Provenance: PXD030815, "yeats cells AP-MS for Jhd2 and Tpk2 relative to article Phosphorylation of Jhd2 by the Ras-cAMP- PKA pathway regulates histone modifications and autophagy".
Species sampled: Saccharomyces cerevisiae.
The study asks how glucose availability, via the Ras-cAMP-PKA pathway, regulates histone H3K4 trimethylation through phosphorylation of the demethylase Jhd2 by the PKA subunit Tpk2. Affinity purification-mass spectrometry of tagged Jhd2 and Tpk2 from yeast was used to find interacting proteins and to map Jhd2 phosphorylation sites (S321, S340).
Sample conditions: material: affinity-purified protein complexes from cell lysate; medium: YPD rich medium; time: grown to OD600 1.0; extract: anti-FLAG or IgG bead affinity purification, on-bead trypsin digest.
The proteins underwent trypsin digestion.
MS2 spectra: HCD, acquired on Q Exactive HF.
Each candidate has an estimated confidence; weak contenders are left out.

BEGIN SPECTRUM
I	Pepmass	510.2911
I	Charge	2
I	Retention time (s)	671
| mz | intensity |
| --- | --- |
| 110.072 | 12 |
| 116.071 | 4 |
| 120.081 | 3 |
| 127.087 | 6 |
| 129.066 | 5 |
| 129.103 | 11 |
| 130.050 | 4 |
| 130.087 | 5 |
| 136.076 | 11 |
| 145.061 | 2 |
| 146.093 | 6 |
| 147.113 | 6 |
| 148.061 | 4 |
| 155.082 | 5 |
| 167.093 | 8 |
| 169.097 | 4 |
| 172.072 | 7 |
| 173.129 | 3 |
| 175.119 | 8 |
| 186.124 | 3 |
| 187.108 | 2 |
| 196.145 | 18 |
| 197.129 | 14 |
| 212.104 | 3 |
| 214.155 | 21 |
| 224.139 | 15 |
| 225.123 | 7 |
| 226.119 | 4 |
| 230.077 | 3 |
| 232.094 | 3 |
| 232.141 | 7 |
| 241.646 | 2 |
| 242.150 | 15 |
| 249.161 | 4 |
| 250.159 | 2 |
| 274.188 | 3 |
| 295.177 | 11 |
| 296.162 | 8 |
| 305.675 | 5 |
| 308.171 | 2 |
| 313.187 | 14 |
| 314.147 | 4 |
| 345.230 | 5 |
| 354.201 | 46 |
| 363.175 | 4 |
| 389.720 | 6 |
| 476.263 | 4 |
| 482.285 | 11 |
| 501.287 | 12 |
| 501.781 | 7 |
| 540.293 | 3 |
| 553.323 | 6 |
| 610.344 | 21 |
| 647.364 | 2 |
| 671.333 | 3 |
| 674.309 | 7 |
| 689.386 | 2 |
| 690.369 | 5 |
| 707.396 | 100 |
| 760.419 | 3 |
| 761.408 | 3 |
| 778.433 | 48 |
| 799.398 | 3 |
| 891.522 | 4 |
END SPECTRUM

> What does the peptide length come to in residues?
Residue count: 10.

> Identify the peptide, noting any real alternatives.
1. QLAPGAHLGR 0.99

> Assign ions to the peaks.
110.072 → imm H
127.087 → int PG-CO
129.066 → int GA
155.082 → int PG
169.097 → int AP
175.119 → y1
214.155 → a2
224.139 → b2-H2O
225.123 → b2-NH3
226.119 → int APG
232.141 → y2
242.150 → b2
295.177 → b3-H2O
296.162 → b3-NH3
305.675 → y6++
308.171 → int HLG
313.187 → b3
354.201 → y7++
389.720 → y8++
476.263 → int PGAHL
482.285 → y4
501.287 → p-H2O++
501.781 → p-NH3++
553.323 → y5
610.344 → y6
690.369 → y7-NH3
707.396 → y7
761.408 → y8-NH3
778.433 → y8
891.522 → y9

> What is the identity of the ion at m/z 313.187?
Peak m/z 313.187 -> b3: the first 3 residues (QLA), charge 1+.

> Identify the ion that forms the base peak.
The peak at m/z 707.396 belongs to y7, i.e. the last 7 residues (PGAHLGR), charge 1+.

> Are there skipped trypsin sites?
No.